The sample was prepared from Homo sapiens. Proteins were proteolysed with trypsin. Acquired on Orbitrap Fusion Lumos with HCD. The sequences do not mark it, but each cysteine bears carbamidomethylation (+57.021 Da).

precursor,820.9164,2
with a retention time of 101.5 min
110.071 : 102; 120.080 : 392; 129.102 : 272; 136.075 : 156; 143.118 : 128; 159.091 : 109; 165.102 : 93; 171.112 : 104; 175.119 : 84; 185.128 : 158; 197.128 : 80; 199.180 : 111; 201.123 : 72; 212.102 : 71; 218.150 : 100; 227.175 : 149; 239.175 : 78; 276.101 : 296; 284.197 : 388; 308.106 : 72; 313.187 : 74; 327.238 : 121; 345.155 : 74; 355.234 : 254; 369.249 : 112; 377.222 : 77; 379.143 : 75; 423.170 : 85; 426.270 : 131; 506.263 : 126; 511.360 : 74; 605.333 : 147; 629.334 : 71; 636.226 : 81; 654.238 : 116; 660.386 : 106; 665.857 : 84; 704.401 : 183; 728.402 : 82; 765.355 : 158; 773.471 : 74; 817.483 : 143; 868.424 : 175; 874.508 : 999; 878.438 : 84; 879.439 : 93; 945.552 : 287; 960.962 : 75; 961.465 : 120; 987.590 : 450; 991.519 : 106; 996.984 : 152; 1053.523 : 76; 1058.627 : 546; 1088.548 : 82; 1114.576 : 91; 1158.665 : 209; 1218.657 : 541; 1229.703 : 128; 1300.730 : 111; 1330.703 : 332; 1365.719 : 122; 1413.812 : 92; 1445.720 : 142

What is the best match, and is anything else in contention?
SGMFCAIGIVVEMVK
ID confidence: 0.99

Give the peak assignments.
imm. F: 120.080
y1-18: 129.102
internal-IG-28: 143.118
internal-IG: 171.112
internal-AI: 185.128
b3: 276.101
internal-IGI: 284.197
internal-FC: 308.106
internal-AIGI: 355.234
internal-GIVV: 369.249
y3: 377.222
internal-FCA: 379.143
b4: 423.170
y4: 506.263
y5: 605.333
b6-18: 636.226
b6: 654.238
y6: 704.401
y7: 817.483
y8: 874.508
y9: 987.590
y10: 1058.627
y11: 1218.657
y12: 1365.719

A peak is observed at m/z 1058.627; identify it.
That peak, m/z 1058.627, is y10: the last 10 residues (AIGIVVEMVK), charge 1+.